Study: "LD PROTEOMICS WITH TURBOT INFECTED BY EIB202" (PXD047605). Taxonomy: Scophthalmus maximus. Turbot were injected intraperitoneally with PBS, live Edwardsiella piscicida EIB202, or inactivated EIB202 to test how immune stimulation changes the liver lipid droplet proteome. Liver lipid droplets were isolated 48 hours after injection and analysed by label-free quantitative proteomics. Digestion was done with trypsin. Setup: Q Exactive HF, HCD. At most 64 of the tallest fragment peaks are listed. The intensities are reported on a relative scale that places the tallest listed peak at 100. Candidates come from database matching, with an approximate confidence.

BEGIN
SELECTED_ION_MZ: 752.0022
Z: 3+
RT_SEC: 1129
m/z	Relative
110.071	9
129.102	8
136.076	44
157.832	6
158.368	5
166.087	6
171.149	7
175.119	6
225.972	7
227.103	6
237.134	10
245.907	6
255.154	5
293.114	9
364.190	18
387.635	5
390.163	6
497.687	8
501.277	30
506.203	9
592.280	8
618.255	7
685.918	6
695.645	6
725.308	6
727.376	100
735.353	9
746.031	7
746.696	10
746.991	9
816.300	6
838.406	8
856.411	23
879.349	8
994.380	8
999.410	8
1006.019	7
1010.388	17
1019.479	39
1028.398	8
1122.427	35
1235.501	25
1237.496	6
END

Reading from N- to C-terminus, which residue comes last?
R, that is, arginine.

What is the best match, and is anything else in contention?
#1 HVPEEDN(deam)GDQLYEPEPQTR, probability 95%

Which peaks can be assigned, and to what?
110.071 -> immonium H, 136.076 -> immonium Y, 175.119 -> y1, 227.103 -> internal-PE, 237.134 -> b2, 293.114 -> internal-YE, 364.190 -> y6(2+), 390.163 -> internal-YEP, 497.687 -> b9(2+), 501.277 -> y4, 592.280 -> b5, 618.255 -> b11(2+), 727.376 -> y6, 838.406 -> y7-H2O, 856.411 -> y7, 879.349 -> b8, 994.380 -> b9, 1019.479 -> y8, 1122.427 -> b10, 1235.501 -> b11

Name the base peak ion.
You are looking at y6 at m/z 727.376, which corresponds to the last 6 residues (PEPQTR), charge 1+.